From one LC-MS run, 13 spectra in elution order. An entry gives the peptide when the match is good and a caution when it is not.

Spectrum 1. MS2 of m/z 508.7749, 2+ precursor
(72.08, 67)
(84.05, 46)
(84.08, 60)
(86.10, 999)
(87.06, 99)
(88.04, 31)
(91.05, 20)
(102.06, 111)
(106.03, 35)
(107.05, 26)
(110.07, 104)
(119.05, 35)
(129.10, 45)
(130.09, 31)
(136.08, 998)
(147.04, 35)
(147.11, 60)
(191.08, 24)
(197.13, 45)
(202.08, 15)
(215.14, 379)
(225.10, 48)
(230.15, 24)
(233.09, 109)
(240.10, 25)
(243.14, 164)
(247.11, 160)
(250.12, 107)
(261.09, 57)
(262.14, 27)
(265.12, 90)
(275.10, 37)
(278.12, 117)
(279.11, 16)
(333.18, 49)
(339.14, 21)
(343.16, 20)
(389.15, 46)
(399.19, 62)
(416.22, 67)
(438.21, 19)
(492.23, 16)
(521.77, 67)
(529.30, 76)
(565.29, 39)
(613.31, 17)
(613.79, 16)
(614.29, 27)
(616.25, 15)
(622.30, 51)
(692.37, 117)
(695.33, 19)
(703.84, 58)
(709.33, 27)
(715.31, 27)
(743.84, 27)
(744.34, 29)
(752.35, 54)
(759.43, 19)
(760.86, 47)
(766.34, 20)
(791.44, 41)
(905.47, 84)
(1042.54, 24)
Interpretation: TKDNPGSIGK
Match probability: 0.90
Other possibilities: n/a
Source protein: Kinesin-like protein KIF26A (KIF26A, Q9ULI4) | Measured neutral mass: 1015.535 Da
Peak labels: imm(K-NH3) 84.08; imm(L/I) 86.10; imm(N) 87.06; imm(D) 88.04; y1-H2O+ 129.10; y1-NH3+ 130.09; y1+ 147.11; b2+ 230.15; b6+ 613.31

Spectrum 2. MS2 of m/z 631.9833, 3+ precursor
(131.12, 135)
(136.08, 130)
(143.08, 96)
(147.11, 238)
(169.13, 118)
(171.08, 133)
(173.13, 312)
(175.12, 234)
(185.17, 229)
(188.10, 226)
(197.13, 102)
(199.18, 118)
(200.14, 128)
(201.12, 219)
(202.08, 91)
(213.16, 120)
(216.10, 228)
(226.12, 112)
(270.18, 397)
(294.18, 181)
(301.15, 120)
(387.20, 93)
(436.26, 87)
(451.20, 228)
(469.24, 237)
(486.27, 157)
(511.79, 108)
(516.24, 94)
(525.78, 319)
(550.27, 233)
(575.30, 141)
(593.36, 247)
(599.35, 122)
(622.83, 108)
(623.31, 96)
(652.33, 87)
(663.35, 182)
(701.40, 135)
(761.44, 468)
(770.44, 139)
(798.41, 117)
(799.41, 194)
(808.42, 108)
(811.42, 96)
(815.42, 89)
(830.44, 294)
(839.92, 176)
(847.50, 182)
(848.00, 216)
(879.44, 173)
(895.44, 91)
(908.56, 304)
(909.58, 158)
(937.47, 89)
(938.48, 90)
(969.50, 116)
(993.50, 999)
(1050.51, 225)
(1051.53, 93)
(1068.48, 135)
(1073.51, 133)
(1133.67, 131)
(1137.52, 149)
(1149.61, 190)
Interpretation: NTSNVIKEESELVEM(ox)R
Match probability: 0.99
Other possibilities: n/a
Source protein: Fucose-1-phosphate guanylyltransferase (FPGT, O14772) | Measured neutral mass: 1892.928 Da
Peak labels: y1+ 175.12; a2+ 188.10; b2+ 216.10; y3-CH4SO+ 387.20; y3+ 451.20; y4-CH4SO+ 486.27; b5+ 516.24; y4+ 550.27; y5+ 663.35; y7-CH4SO+ 815.42; y14++ 839.92; y7+ 879.44; y9+ 1137.52

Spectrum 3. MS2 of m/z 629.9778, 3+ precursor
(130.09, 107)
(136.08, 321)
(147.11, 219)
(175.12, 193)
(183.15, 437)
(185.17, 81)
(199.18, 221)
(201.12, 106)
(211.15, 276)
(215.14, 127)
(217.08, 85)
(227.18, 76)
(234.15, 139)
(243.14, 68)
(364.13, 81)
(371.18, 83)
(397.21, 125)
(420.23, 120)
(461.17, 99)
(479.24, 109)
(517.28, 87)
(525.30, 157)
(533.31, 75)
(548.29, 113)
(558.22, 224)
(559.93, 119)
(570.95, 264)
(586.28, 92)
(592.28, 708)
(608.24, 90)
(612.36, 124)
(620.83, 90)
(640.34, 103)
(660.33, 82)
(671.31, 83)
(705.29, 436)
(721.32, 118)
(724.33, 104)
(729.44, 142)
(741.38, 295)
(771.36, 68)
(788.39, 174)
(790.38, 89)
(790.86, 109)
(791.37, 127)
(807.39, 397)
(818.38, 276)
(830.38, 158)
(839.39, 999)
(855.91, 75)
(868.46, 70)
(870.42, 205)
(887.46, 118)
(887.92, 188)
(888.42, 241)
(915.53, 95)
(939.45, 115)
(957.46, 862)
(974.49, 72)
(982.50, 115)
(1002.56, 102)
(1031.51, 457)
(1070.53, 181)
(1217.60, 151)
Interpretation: IPPSEM(ox)FLSETDKYSK
Match probability: 0.99
Other possibilities: n/a
Source protein: Cysteine--tRNA ligase, cytoplasmic (CARS1, P49589) | Measured neutral mass: 1886.912 Da
Peak labels: y1-NH3+ 130.09; imm(Y) 136.08; y1+ 147.11; a2+ 183.15; int LS 201.12; b2+ 211.15; int SE 217.08; y2+ 234.15; y3+ 397.21; int PSEM(ox) 461.17; y8++ 479.24; y4+ 525.30; int PPSEM(ox) 558.22; y14+++ 559.93; y15+++ 592.28; int PSEM(ox)F 608.24; y5+ 640.34; b6+ 671.31; int PPSEM(ox)F 705.29; int PSEM(ox)FL 721.32; y6+ 741.38; a7+ 790.38; y13++ 790.86; y13++ isotope 791.37; y14-CH4SO++ 807.39; b7+ 818.38; y14-H2O++ 830.38; y14++ 839.39; y15-CH4SO++ 855.91; y7+ 870.42; y15++ 887.92; y15++ isotope 888.42; y8-H2O+ 939.45; y8+ 957.46; y9+ 1070.53; y10+ 1217.60

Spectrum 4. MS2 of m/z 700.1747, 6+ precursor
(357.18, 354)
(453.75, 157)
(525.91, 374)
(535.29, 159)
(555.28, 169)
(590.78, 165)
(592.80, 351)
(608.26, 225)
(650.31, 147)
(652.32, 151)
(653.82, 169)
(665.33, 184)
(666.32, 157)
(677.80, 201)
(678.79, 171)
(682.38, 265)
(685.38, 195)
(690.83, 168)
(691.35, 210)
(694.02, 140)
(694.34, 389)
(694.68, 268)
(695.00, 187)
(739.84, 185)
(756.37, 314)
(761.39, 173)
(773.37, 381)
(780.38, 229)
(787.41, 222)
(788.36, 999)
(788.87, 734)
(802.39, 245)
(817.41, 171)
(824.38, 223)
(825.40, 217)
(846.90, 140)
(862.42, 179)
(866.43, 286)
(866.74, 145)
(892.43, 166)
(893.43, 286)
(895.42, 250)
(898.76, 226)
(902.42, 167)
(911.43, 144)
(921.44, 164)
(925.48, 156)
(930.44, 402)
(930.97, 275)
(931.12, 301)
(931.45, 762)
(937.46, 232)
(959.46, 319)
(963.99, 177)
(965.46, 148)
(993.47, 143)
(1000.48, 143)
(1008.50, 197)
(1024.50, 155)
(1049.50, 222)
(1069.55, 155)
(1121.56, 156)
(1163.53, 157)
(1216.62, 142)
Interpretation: QDLPGDPAKEEPQPPPQHHVLYFPGDVQNYHEIM(ox)TR
Match probability: 0.90
Other possibilities: n/a
Source protein: Mitochondrial protein C2orf69 (C2orf69, Q8N8R5) | Measured neutral mass: 4195.005 Da
Peak labels: b3+ 357.18; y13+++ 525.91; int PAKEE 555.28; b11++ 590.78; b6-H2O+ 608.26; y10++ 653.82; y5+ 665.33; b13-H2O++ 694.34; y12++ 739.84; y13-CH4SO++ 756.37; y13++ 788.36; y6+ 802.39; b22+++ 825.40; y21+++ 866.43; y22+++ 898.76; y23+++ 931.12; y23+++ isotope 931.45; y7+ 965.46; y17++ 1049.50; b11-NH3+ 1163.53

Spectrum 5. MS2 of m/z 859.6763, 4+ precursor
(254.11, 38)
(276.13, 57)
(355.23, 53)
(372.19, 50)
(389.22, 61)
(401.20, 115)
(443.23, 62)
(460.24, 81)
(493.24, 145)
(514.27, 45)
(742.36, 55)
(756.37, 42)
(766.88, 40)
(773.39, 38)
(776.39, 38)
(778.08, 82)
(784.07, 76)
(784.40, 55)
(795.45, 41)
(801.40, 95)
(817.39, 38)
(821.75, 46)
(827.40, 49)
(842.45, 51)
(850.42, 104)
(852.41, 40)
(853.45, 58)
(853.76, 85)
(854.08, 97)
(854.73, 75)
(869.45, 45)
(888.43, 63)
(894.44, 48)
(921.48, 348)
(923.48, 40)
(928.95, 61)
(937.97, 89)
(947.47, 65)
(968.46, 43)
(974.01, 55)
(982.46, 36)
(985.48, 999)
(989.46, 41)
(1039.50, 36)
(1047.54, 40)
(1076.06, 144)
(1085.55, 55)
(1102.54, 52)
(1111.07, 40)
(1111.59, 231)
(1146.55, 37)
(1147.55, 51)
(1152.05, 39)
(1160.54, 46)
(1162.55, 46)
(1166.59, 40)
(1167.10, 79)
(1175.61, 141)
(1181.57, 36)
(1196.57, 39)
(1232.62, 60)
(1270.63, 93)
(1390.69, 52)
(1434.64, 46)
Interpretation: QFIAAQNLGPASGHGTPASSPSSSSLPSPM(ox)SPTPR
Match probability: 0.60
Other possibilities: n/a
Measured neutral mass: 3434.676 Da
Peak labels: b2+ 276.13; b3-NH3+ 372.19; b3+ 389.22; y7++ 401.20; b4-NH3+ 443.23; y9++ 493.24; b5-NH3+ 514.27; b7-NH3+ 756.37; b16-H2O++ 766.88; b7+ 773.39; y7+ 801.40; b8-NH3+ 869.45; y8+ 888.43; b19-H2O++ 894.44; y9-CH4SO+ 921.48; b20-H2O++ 937.97; y9+ 985.48; b11+ 1111.59

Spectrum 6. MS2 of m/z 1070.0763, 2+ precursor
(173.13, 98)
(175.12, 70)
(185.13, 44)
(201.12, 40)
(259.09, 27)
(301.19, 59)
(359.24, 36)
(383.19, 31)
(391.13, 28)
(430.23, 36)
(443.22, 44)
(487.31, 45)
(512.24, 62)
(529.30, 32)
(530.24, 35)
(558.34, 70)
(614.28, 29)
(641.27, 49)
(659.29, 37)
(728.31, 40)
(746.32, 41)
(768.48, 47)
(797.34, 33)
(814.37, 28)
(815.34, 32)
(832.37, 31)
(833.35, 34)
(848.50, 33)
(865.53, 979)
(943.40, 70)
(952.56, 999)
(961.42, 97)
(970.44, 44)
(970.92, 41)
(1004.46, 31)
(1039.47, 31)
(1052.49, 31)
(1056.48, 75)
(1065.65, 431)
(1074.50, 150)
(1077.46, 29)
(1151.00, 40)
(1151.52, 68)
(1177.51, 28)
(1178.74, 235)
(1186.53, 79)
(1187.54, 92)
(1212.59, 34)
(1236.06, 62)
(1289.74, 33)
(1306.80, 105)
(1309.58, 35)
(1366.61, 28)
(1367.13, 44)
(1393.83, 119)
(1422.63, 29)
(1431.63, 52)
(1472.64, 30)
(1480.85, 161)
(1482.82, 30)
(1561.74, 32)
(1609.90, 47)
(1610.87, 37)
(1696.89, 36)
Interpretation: ALEESESSQLISPPLAQAIR
Match probability: 0.99
Other possibilities: n/a
Source protein: Lamina-associated polypeptide 2, isoform alpha (TMPO, P42166) | Measured neutral mass: 2138.138 Da
Peak labels: int IS-CO 173.13; y1+ 175.12; b2+ 185.13; int IS 201.12; int EE 259.09; y3+ 359.24; b4+ 443.22; y4+ 487.31; b5-H2O+ 512.24; b5+ 530.24; y5+ 558.34; b6-H2O+ 641.27; b6+ 659.29; b7-H2O+ 728.31; b7+ 746.32; y7+ 768.48; b8-H2O+ 815.34; b8+ 833.35; y8-NH3+ 848.50; y8+ 865.53; b9-H2O+ 943.40; y9+ 952.56; b9+ 961.42; b10-H2O+ 1056.48; y10+ 1065.65; b10+ 1074.50; y11+ 1178.74; y12-NH3+ 1289.74; y12+ 1306.80; y13+ 1393.83; y14+ 1480.85; y15+ 1609.90; y16+ 1696.89

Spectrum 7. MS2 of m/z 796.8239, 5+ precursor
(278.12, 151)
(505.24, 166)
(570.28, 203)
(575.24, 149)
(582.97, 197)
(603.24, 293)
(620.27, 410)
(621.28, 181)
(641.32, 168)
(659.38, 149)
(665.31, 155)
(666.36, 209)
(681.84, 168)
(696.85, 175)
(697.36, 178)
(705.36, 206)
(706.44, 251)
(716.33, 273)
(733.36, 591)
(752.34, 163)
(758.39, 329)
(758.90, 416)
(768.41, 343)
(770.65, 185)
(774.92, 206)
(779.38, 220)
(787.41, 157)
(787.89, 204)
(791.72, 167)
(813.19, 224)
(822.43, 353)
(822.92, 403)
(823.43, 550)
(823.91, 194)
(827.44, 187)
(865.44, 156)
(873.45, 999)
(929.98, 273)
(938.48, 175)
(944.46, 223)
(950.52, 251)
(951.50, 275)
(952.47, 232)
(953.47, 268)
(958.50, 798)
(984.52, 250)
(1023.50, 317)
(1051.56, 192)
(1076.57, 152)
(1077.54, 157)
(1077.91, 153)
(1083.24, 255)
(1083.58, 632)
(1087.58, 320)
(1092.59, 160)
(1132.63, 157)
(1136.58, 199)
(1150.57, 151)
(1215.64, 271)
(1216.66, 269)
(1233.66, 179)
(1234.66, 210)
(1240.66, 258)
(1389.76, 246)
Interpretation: LDYNNIPTVVFSHPPIGTVGLTEDEAIHKYGIENVK
Match probability: 0.90
Other possibilities: n/a
Source protein: Glutathione reductase, mitochondrial (GSR, P00390) | Measured neutral mass: 3979.083 Da
Peak labels: int YNNI 505.24; b5-NH3+ 603.24; b5+ 620.27; y6+ 659.38; a6+ 705.36; b6-NH3+ 716.33; b6+ 733.36; y13++ 758.39; y13++ isotope 758.90; y7+ 822.43; y14++ 822.92; y14++ isotope 823.43; y23+++ 827.44; y15++ 873.45; y16++ 929.98; y8+ 950.52; y17++ 958.50; y30+++ 1083.24; y30+++ isotope 1083.58; y9+ 1087.58; y23++ 1240.66

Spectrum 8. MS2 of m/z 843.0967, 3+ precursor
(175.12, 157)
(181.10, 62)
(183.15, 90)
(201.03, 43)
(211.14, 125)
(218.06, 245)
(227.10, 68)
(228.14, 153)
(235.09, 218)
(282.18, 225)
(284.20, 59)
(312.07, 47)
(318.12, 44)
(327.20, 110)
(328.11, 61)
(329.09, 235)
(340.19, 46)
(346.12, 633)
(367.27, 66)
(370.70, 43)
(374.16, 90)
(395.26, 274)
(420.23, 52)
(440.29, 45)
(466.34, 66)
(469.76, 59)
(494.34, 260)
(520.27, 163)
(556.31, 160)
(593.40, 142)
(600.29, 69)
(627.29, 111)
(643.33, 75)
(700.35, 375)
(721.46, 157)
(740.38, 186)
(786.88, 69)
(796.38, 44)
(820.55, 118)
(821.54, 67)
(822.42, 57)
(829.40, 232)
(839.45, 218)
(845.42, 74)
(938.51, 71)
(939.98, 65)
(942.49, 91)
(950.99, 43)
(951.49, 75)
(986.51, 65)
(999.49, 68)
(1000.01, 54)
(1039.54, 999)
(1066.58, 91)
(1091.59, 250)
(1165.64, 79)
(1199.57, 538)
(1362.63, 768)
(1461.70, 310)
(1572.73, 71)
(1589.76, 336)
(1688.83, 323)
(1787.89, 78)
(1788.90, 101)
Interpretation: C(cam)GQPLALVVQVYC(cam)PLEGSPFHR
Match probability: 0.99
Other possibilities: n/a
Source protein: Programmed cell death protein 2-like (PDCD2L, Q9BRP1) | Measured neutral mass: 2526.268 Da
Peak labels: y1+ 175.12; int PL-CO 183.15; int PL 211.14; b2+ 218.06; int VQ 228.14; int PLA 282.18; int ALV 284.20; a3+ 318.12; int VVQ 327.20; b3-H2O+ 328.11; b3-NH3+ 329.09; int PLE 340.19; b3+ 346.12; int PLAL 395.26; int LVVQ 440.29; int PLALV 494.34; y9++ 520.27; y4+ 556.31; int PLALVV 593.40; y10++ 600.29; b6+ 627.29; y5+ 643.33; y6+ 700.35; b7+ 740.38; y13-NH3++ 786.88; b8-NH3+ 822.42; y7+ 829.40; b8+ 839.45; b9+ 938.51; y8+ 942.49; y16++ 950.99; y16++ isotope 951.49; y17++ 986.51; y9+ 1039.54; b10+ 1066.58; y19++ 1091.59; b11+ 1165.64; y10+ 1199.57; y11+ 1362.63; y12+ 1461.70; y13-NH3+ 1572.73; y13+ 1589.76; y14+ 1688.83; y15+ 1787.89; y15+ isotope 1788.90

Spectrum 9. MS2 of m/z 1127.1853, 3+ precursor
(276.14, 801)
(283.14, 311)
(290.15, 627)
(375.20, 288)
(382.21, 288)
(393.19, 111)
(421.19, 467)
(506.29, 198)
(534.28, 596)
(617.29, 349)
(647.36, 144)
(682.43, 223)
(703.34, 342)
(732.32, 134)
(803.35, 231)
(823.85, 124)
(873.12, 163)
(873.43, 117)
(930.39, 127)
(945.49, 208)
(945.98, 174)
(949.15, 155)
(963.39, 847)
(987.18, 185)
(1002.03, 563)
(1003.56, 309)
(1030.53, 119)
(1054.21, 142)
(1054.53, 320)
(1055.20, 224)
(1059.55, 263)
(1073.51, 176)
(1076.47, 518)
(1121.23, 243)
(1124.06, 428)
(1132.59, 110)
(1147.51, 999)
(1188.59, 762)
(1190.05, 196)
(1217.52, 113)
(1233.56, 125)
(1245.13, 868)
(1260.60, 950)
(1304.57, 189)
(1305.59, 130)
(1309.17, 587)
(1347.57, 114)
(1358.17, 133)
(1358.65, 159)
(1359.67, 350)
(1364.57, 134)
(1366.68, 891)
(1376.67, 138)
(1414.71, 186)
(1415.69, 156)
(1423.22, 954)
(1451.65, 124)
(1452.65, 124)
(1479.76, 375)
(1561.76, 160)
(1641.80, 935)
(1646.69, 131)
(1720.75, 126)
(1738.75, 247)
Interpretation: FQVPSGSPC(cam)IC(cam)AFGTEPNAVIAIC(cam)ADGSYYK
Match probability: 0.90
Other possibilities: n/a
Source protein: WD repeat domain phosphoinositide-interacting protein 3 (WDR45B, Q5MNZ6) | Measured neutral mass: 3378.534 Da
Peak labels: b2+ 276.14; int PNA 283.14; b3+ 375.20; int PNAV 382.21; y5+ 617.29; b7+ 703.34; y6+ 732.32; y7+ 803.35; y8+ 963.39; b10+ 1073.51; y9+ 1076.47; y10+ 1147.51; b11+ 1233.56; y11+ 1260.60; b12+ 1304.57; y12+ 1359.67; b13+ 1451.65; b13+ isotope 1452.65; y15+ 1641.80; b16-H2O+ 1720.75; b16+ 1738.75
Looks chimeric with: AFAMIIDKLEEDINSSMTNSTAASRPPVTLR, charge 3, m/z 1126.91; its peaks: b3+ 290.15; b4+ 421.19; b5+ 534.28; b6+ 647.36; y6+ 682.43; b12+ 1376.67

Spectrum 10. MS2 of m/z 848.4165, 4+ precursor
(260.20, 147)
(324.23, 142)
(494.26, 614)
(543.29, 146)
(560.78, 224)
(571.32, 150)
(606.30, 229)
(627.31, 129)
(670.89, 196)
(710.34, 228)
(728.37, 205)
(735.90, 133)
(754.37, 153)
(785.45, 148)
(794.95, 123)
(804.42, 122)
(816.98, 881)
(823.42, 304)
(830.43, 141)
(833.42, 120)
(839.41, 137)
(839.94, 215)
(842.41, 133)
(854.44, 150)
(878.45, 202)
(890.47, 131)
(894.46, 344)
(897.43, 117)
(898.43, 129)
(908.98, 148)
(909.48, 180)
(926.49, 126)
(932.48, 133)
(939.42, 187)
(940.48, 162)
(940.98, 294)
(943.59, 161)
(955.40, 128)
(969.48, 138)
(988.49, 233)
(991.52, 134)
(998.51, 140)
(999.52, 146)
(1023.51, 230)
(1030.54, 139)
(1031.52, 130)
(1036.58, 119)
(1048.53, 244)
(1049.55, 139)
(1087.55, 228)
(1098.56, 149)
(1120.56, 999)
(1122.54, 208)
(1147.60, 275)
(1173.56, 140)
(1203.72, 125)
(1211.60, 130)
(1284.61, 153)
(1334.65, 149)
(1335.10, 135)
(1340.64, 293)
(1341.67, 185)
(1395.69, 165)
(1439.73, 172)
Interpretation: GQPFGAAVSTAGEVVFQTGM(ox)VGYPEALTDPSYK
Match probability: 0.90
Other possibilities: n/a
Source protein: Multifunctional protein CAD (CAD, P27708) | Measured neutral mass: 3389.637 Da
Peak labels: y4+ 494.26; int PFGAAV 543.29; y10++ 560.78; int PEALTD 627.31; y6+ 710.34; b8+ 728.37; y7+ 823.42; y8+ 894.46; b10-H2O+ 898.43; b11-H2O+ 969.48; y9+ 1023.51; y10+ 1120.56; b13+ 1173.56; y12+ 1340.64; y13+ 1439.73

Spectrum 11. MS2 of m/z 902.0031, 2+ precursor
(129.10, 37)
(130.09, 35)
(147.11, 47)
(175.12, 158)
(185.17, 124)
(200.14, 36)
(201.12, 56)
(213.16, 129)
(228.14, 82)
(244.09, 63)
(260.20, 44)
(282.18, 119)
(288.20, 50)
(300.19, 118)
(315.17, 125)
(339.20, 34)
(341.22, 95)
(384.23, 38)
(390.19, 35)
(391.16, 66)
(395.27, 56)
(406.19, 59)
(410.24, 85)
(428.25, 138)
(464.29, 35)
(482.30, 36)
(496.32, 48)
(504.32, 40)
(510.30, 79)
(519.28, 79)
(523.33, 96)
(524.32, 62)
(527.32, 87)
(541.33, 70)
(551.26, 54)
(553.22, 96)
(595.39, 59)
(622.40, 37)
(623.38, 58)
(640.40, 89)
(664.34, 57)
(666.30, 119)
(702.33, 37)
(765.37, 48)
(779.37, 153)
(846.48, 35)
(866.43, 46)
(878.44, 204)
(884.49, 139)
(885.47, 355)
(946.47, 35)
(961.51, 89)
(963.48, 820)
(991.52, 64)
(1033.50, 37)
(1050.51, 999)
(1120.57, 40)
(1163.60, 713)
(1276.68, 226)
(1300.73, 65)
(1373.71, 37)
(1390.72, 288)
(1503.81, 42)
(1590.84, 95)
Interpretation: LVSLNLLSPTVLSMC(cam)R
Match probability: 0.99
Other possibilities: n/a
Source protein: Alpha-ketoglutarate-dependent dioxygenase alkB homolog 4 (ALKBH4, Q9NXW9) | Measured neutral mass: 1801.992 Da
Peak labels: y1+ 175.12; a2+ 185.17; int LN-CO 200.14; int SL 201.12; b2+ 213.16; int LN 228.14; b3-H2O+ 282.18; b3+ 300.19; int SLN 315.17; int LNL 341.22; b4-H2O+ 395.27; int SLNL 428.25; b5-NH3+ 510.30; b5+ 527.32; y4+ 553.22; b6-H2O+ 622.40; b6-NH3+ 623.38; b6+ 640.40; y5+ 666.30; y7+ 866.43; y8+ 963.48; y9+ 1050.51; y10+ 1163.60; y11+ 1276.68; y12+ 1390.72; y13+ 1503.81; y14+ 1590.84

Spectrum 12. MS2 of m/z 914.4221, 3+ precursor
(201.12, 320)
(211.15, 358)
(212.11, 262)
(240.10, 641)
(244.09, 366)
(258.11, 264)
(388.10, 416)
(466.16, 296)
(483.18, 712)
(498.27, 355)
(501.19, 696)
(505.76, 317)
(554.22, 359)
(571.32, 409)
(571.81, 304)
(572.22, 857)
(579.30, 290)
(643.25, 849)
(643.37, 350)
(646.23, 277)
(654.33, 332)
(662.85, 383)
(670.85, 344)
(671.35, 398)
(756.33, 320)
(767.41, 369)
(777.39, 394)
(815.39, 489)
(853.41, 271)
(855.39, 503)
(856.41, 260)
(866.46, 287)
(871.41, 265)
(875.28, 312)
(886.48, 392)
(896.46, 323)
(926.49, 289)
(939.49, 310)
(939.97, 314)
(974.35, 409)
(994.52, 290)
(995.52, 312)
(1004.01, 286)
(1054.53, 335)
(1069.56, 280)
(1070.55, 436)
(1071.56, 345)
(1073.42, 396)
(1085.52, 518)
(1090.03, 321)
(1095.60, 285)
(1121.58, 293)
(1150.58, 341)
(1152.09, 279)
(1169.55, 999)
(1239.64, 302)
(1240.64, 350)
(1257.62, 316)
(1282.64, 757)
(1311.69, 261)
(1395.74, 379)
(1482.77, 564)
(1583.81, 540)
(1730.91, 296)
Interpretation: EQQDAYEFFTSLIDQMDEYLKK
Match probability: 0.90
Other possibilities: n/a
Source protein: Ubiquitin carboxyl-terminal hydrolase 24 (USP24, Q9UPU5) | Measured neutral mass: 2740.244 Da
Peak labels: b2-H2O+ 240.10; b2+ 258.11; b4-H2O+ 483.18; b4+ 501.19; b5-H2O+ 554.22; y7+ 926.49; y15++ 939.49; y16++ 1004.01; y8+ 1054.53; y17++ 1085.52; y9+ 1169.55; y10+ 1282.64; y11+ 1395.74; y12+ 1482.77; y13+ 1583.81; y14+ 1730.91

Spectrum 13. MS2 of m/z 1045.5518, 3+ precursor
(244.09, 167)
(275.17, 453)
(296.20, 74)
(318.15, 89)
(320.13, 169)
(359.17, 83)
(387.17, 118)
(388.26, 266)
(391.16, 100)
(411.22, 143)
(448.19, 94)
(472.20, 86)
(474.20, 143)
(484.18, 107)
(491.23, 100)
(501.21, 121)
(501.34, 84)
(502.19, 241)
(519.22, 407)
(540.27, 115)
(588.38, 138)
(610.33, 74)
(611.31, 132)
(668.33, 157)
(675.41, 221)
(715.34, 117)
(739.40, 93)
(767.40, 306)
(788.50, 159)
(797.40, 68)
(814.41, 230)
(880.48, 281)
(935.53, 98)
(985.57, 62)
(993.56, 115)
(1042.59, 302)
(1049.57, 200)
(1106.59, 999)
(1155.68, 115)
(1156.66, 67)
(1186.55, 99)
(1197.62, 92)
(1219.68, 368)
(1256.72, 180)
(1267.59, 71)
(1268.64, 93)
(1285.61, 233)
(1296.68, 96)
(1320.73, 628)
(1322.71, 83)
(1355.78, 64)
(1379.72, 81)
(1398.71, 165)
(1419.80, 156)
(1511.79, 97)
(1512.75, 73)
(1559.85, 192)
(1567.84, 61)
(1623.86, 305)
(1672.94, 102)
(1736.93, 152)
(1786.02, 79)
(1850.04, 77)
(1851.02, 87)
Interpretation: GFDQAPVVDEAGVILGM(ox)VTLGNM(ox)LSSLLAGK
Match probability: 0.99
Other possibilities: n/a
Source protein: Cystathionine beta-synthase (CBS, P35520) | Measured neutral mass: 3133.634 Da
Peak labels: int DQ 244.09; y3+ 275.17; int PVV 296.20; int LGM(ox) 318.15; b3+ 320.13; y4+ 388.26; int FDQ 391.16; int PVVD 411.22; b4+ 448.19; a5+ 491.23; b5-H2O+ 501.21; y5+ 501.34; b5-NH3+ 502.19; b5+ 519.22; int PVVDE 540.27; y6+ 588.38; y12++ 610.33; int PVVDEA 611.31; y7+ 675.41; b7+ 715.34; y8+ 788.50; b8+ 814.41; y9+ 935.53; y10-CH4SO+ 985.57; y11-CH4SO+ 1042.59; y10+ 1049.57; y11+ 1106.59; y12-CH4SO+ 1155.68; b12+ 1186.55; y12+ 1219.68; y13-CH4SO+ 1256.72; b13-H2O+ 1267.59; b13+ 1285.61; y13+ 1320.73; b14+ 1398.71; y14+ 1419.80; b15+ 1511.79; y16-CH4SO+ 1559.85; y16+ 1623.86; y17-CH4SO+ 1672.94; y17+ 1736.93; y18-CH4SO+ 1786.02; y18+ 1850.04

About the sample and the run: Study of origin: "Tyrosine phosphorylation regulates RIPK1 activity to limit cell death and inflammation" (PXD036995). The sample derives from Homo sapiens. Conditions of this sample: strain: HEK293T; material: cells; genotype: overexpression of Flag-tagged human RIPK1; treatment: anti-Flag pull-down of Flag-RIPK1; extract: anti-Flag immunoprecipitate, in-gel tryptic digest. The digesting enzyme was trypsin. Acquisition details: instrument Orbitrap Fusion, fragmentation HCD.